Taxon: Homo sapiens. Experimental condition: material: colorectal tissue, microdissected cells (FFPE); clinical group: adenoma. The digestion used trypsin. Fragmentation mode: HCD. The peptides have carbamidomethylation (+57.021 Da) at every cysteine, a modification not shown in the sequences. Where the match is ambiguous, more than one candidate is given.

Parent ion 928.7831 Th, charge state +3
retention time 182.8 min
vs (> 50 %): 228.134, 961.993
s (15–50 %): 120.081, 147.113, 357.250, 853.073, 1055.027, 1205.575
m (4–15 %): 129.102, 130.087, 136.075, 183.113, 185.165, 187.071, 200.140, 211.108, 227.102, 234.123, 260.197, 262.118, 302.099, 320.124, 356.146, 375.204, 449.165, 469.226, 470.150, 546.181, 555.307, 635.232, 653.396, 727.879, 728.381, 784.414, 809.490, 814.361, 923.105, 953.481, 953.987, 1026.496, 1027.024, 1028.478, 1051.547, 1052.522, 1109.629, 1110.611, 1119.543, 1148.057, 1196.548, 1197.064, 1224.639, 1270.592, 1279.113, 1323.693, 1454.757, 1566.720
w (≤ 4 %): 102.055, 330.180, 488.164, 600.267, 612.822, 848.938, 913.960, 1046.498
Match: LNFN[+0.9840]GEGEPEELMVDNWRPAQPLK - 99%
Formula: C123H186N32O40S
Monoisotopic mass: 2783.3225 Da
Mass error: +1.8 ppm
Bonds covered: 18 of 23
From protein: Carbonic anhydrase 2 (CA2, P00918)
Residues: 228-251
Species: Homo sapiens
Measured neutral mass: 2783.327 Da
Order not fixed by the main ion series: L1-N2, P9-E10, N16-W17, P19-Q21
Peak identities: 961.99 = y16 2+ | 228.13 = b2 | 1055.03 = y18 2+ | 1205.58 = y21 2+ | 120.08 = F immonium | 357.25 = y3 | 853.07 = y22 3+ | 147.11 = y1 | 1148.06 = y20 2+ | 211.11 = b2-NH3 | 1279.11 = y22 2+ | 1109.63 = y9 | 653.40 = y6 | 234.12 = internal-NF-CO | 375.20 = b3 | 200.14 = a2 | 1224.64 = y10 | 129.10 = y1-H2O | 1197.06 = y21-NH3 2+ | 1119.54 = y19 2+ | 356.15 = internal-EPE | 302.10 = internal-N[+0.9840]GE | 953.99 = y16-NH3 2+ isotope | 1454.76 = y12 | 784.41 = y13 2+ | 555.31 = y9 2+ | 728.38 = y12 2+ isotope | 1270.59 = y22-NH3 2+ | 130.09 = y1-NH3 | 1323.69 = y11 | 727.88 = y12 2+ | 449.17 = internal-FN[+0.9840]GE | 187.07 = internal-GE | 469.23 = internal-PEEL | 1026.50 = y17 2+ | 923.11 = parent-NH3 3+ | 809.49 = y7 | 260.20 = y2 | 227.10 = internal-EP | 320.12 = internal-FN[+0.9840]G | 1196.55 = y21-H2O 2+ | 953.48 = y16-NH3 2+ | 262.12 = internal-NF | 102.06 = E immonium | 1046.50 = y18-NH3 2+ | 848.94 = y14 2+ | 612.82 = y10 2+ | 600.27 = internal-PEELM